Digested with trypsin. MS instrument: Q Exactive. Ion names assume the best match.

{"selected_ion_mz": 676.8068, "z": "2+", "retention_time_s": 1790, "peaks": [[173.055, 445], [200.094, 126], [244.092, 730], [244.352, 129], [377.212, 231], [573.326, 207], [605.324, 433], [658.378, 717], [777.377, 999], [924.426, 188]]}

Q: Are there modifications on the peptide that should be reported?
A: No.

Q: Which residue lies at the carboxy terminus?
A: Residue: arginine (R).

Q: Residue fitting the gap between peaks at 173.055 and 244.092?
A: With a residue mass of 71.037, alanine (A) matches the gap of 71.037.

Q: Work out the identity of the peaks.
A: 377.212 y(3)+; 605.324 y(5)+; 777.377 y(7)+; 173.055 b(2)+; 244.092 b(3)+

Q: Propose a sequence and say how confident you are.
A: DGAANFGDLDTTR (prob. 99%)

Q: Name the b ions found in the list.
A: b2 and b3.

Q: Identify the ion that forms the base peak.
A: That's y(7)+ at m/z 777.377, in other words the last 7 residues (GDLDTTR), charge 1+.

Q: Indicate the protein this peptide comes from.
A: Aspartic-type endopeptidase ctsD (ctsD, Q4WNV0, Aspergillus fumigatus), residues 254 to 266.

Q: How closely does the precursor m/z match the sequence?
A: The theoretical value, m/z 676.8075, yields a relative error of -1.0 ppm.